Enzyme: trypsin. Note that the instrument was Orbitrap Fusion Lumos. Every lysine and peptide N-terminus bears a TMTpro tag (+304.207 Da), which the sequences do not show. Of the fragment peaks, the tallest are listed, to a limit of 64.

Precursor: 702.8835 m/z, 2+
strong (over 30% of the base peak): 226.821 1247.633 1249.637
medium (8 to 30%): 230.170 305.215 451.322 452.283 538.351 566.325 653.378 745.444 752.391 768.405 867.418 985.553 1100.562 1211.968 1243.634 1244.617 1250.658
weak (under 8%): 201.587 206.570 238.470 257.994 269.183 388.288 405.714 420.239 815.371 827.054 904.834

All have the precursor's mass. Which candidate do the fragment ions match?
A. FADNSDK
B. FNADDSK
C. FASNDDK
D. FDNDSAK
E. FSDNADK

Candidate B. The b and y ions that match come to 4 for A, 8 for B, 2 for C, 2 for D and 2 for E.

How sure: confident, 99%
Ions assigned: 451.322 [y1]; 538.351 [y2]; 653.378 [y3]; 768.405 [y4]; 452.283 [b1]; 566.325 [b2]; 752.391 [b4]; 867.418 [b5]; 305.215 [intact tag]